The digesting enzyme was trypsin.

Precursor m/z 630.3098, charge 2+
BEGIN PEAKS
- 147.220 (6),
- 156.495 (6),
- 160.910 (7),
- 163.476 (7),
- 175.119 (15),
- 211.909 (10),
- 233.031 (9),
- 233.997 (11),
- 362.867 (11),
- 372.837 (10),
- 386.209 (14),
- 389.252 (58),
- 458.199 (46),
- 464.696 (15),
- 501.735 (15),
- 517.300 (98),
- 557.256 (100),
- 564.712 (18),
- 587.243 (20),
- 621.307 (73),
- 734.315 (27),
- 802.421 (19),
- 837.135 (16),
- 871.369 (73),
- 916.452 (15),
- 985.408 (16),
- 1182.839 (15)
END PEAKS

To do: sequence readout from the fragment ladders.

Precursor m/z 630.3098, charge 2+, neutral mass 1258.605 Da.

b ions, from the N-terminus, starting at a proton (1.007):
b ion 458.199: +457.192 = a stretch of undetermined residues
b ion 587.243: +129.044 = E
b ion 734.315: +147.072 = F
b ion 871.369: +137.054 = H
b ion 985.408: +114.039 = possibly N, or G + G
Last b -> MH+ - H2O (whole peptide): 256.19 = possibly K + K

These steps get as far as (457.192 Da)EFH(114.039 Da)(256.19 Da), leaving the gaps open.

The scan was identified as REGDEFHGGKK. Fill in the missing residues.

- REGD: calculated 457.192, observed 457.192
- GG: calculated 114.043, observed 114.039
- KK: calculated 256.190, observed 256.19
Calculated mass 1258.605 Da; observed 1258.605 Da.

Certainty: 99%
Fragment matches: 557.256 -> b10++ | 871.369 -> b7 | 621.307 -> parent-H2O++ | 389.252 -> y4 | 458.199 -> b4 | 734.315 -> b6 | 587.243 -> b5 | 802.421 -> y7 | 985.408 -> b9 | 464.696 -> b8++